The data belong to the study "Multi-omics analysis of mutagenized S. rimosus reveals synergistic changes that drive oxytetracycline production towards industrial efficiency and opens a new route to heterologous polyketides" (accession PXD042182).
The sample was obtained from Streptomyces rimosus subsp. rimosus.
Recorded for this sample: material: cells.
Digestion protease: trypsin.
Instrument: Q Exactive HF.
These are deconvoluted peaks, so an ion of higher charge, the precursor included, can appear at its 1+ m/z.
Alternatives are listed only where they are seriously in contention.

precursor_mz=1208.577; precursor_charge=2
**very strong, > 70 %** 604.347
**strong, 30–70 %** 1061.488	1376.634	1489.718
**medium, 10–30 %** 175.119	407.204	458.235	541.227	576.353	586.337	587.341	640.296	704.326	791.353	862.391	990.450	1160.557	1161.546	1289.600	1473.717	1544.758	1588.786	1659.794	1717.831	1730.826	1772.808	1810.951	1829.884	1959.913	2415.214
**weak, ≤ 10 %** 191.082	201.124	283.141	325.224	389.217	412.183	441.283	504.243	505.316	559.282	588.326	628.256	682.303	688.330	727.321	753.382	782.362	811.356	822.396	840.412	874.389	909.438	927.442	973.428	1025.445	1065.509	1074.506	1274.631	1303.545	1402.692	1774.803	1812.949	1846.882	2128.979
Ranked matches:
#1 TVSPANEEVLSEVAQASAEDVDR: 99%
PTMs: none; Elemental formula: C99H162N28O42; Calculated monoisotopic mass: 2415.1401 Da; Explained intensity: 48%; Stretches of unproven order: T1-V2, S3-N6, A18-E19, V21-D22
Labelled peaks: [(1376.634, "y13+"), (1489.718, "y14+"), (1061.488, "y10+"), (1588.786, "y15+"), (862.391, "y8+"), (791.353, "y7+"), (1289.600, "y12+"), (990.450, "y9+"), (1717.831, "y16+"), (1160.557, "y11+"), (175.119, "y1+"), (640.296, "internal PANEEV"), (541.227, "internal PANEE"), (704.326, "y6+"), (283.141, "internal PAN"), (389.217, "y3+"), (504.243, "y4+"), (412.183, "internal PANE"), (909.438, "b9-H2O+"), (927.442, "b9+"), (1846.882, "y17+"), (811.356, "b8-NH3+"), (973.428, "y9-NH3+"), (682.303, "b7-NH3+"), (201.124, "b2+")]